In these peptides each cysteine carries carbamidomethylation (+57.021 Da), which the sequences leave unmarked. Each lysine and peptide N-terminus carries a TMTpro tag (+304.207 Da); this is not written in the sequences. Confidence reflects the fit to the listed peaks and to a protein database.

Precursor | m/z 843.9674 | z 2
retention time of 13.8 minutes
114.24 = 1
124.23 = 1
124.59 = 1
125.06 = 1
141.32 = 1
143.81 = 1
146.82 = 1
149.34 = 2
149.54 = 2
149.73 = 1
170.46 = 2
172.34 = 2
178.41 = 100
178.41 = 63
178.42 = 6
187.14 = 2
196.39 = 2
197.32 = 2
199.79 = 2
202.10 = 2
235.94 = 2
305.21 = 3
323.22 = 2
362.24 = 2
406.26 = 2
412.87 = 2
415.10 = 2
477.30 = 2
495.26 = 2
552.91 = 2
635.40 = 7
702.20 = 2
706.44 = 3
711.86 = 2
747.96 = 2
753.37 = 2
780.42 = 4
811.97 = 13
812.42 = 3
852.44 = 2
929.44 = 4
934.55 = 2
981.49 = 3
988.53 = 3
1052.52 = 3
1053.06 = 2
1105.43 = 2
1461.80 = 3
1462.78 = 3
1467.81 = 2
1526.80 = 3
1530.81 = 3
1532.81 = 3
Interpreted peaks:
intact tag	305.21
b1	406.26
b2	477.30
y3	635.40
y4	706.44
b4	753.37
p-CH4SO^2	811.97
b5	852.44
y6	934.55
b6	981.49
b7-CH4SO	988.53
b7	1052.52
Proposed sequence: TAM(+15.99)EVEAPSK, medium
Measured neutral mass: 1685.920 Da

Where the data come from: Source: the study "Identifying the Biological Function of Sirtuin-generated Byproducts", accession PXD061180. Origin (species): Homo sapiens. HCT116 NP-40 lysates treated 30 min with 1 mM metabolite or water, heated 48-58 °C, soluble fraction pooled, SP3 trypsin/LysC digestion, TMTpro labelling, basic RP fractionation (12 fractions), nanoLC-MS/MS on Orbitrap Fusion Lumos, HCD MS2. Sample conditions: strain: HCT116; material: cell lysate; extract: soluble fraction after 48-58 °C heat gradient; multiplexed treatments: water control, O-acetyl-ADP-ribose, ADP-ribose, nicotinamide, NAD, AMP (1 mM each). The protease here was trypsin. Instrument: Orbitrap Fusion Lumos, HCD.